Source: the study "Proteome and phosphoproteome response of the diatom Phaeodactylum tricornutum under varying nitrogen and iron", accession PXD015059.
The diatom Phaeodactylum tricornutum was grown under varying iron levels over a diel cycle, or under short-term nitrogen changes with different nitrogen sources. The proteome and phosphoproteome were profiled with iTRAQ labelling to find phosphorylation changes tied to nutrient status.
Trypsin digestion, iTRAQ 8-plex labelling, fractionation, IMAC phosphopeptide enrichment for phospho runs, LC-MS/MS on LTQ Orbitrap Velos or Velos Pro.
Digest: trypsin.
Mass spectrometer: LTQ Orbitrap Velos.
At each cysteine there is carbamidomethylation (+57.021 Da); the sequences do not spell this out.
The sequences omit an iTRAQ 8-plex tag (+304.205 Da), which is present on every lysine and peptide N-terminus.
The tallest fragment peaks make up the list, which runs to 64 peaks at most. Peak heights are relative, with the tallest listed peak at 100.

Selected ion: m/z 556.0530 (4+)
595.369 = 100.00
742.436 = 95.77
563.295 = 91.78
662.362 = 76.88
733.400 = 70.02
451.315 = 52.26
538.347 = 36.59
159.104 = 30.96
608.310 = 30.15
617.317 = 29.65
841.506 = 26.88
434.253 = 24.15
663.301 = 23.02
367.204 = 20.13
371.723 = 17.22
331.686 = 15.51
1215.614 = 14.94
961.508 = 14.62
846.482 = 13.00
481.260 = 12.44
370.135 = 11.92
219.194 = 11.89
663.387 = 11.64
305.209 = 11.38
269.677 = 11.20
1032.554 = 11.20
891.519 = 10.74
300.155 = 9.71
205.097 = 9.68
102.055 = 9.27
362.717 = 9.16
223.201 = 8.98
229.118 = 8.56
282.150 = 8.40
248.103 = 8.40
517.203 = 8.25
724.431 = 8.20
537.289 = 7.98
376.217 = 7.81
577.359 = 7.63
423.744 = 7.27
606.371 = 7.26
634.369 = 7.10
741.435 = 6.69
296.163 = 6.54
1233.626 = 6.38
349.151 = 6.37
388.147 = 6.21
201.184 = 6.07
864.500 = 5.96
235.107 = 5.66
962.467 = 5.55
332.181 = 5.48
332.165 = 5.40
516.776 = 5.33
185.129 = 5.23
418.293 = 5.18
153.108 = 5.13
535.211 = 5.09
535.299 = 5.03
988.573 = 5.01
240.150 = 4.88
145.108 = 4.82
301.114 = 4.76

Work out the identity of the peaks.
451.315 [y1 +K], 538.347 [y2 +S], 269.677 [y2^2], 595.369 [y3 +G], 742.436 [y4 +F], 371.723 [y4^2], 841.506 [y5 +V], 988.573 [y6 +F], 434.253 [b1 +E], 563.295 [b2 +E], 662.362 [b3 +V], 733.400 [b4 +A], 846.482 [b5 +L], 961.508 [b6 +D], 1032.554 [b7 +A], 1233.626 [b9 +NS], 577.359 [y3-H2O], 724.431 [y4-H2O], 362.717 [y4-H2O^2], 1215.614 [b9-H2O], 535.299 [a2], 634.369 [a3], 185.129 [internal-AL], 205.097 [internal-FG], 229.118 [internal-EV], 235.107 [internal-SF], 300.155 [internal-EVA], 301.114 [internal-DAN], 349.151 [internal-NSF], 388.147 [internal-DANS], 102.055 [imm(E)], 305.209 [cleaved tag]

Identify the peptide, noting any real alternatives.
1. EEVALDANSFVFGSK	99%

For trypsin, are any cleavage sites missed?
Zero.